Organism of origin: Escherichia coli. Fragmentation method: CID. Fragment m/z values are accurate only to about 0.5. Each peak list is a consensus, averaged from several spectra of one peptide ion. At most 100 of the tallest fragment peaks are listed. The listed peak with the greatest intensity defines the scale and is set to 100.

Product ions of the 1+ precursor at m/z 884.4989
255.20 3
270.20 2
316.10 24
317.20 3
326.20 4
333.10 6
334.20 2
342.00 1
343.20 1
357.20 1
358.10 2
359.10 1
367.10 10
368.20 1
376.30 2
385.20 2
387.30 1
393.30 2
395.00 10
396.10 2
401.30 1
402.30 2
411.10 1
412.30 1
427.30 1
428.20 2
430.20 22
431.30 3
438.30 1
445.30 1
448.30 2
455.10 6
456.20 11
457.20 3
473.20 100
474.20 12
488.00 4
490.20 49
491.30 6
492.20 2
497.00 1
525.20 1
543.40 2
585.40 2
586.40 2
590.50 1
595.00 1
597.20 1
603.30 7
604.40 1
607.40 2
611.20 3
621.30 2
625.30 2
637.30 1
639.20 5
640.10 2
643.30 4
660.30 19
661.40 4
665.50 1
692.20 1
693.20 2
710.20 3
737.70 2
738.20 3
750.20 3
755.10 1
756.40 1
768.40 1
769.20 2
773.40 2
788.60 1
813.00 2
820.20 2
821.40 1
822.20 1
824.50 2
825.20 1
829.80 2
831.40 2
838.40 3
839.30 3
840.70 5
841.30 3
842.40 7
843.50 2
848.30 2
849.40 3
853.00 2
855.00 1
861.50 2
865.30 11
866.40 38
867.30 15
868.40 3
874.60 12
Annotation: 490.20 is y4+, 660.30 is y6+, 473.20 is y4-NH3+, 367.10 is a4+, 866.40 is precursor-H2O+, 491.30 is y4+ M+1, 661.40 is y6+ M+1
Interpretation: Q(-17.03)LGIPFAR
Confidence: firm, 99%
Alternatives: none in contention
Formula: C42H65N11O10; Theoretical neutral mass: 883.4916 Da; Bond coverage: 2 of 7; From protein: Phosphoglucosamine mutase (glmM, P31120); Protein positions: 296-303; Species: Escherichia coli